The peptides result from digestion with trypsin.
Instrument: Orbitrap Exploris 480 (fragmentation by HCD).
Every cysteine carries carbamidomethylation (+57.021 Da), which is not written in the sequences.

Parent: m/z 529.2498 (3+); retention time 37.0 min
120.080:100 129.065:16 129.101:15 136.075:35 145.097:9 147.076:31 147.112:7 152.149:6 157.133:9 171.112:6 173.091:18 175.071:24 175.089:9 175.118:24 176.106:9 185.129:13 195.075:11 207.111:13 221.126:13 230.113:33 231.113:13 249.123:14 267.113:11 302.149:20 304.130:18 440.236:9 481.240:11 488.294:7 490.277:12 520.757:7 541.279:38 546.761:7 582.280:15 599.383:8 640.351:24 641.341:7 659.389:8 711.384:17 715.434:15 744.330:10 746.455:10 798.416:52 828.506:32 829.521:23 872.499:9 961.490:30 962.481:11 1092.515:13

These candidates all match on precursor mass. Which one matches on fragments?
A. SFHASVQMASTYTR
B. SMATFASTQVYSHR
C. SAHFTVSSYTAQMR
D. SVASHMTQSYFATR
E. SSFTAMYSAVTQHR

SSFTAMYSAVTQHR, listed as E.

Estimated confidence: 90%
Fragment matches: 120.080 = immonium F, 798.416 = y7, 541.279 = y4, 136.075 = immonium Y, 230.113 = internal TQ, 147.076 = a2, 961.490 = y8, 175.071 = b2, 175.118 = y1, 640.351 = y5, 304.130 = b3-H2O, 173.091 = internal TA, 711.384 = y6, 582.280 = y10++, 249.123 = internal FT, 231.113 = internal FT-H2O, 1092.515 = y9, 221.126 = internal FT-CO, 481.240 = y8++, 440.236 = y3, 145.097 = internal TA-CO, 546.761 = y9++, 171.112 = internal AV